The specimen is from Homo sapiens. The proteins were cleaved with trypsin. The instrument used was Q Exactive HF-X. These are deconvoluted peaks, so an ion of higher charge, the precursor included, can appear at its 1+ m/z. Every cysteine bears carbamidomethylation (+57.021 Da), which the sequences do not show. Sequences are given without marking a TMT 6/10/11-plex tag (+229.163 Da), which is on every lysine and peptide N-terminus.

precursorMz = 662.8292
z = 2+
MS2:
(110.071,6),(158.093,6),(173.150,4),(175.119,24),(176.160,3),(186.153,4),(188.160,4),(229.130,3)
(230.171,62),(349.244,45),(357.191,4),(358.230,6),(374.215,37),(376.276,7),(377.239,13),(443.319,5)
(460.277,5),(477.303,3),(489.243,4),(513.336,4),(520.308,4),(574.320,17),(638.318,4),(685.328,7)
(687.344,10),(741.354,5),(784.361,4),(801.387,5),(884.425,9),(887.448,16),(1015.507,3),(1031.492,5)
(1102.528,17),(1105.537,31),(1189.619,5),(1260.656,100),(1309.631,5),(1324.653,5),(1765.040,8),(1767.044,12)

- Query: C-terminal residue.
  Residue: arginine (R).

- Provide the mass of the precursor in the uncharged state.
  Evaluating 2 × (m/z − 1.00728) gives 1323.644 Da.

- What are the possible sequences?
  #1 FM[Oxidation]NPTDQAR (99%)

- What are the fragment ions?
  158.093 = y1-NH3, 175.119 = y1, 229.130 = y2-NH3, 230.171 = whole tag, 349.244 = a1, 357.191 = y3-NH3, 374.215 = y3, 377.239 = b1, 460.277 = b2-CH4SO, 489.243 = y4, 574.320 = b3-CH4SO, 638.318 = b3, 687.344 = y6, 784.361 = y7-NH3, 801.387 = y7, 884.425 = y8-CH4SO, 887.448 = b6-CH4SO, 1015.507 = b7-CH4SO, 1324.653 = precursor

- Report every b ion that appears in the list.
  b1 and b3.

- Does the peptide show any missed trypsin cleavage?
  The peptide contains none.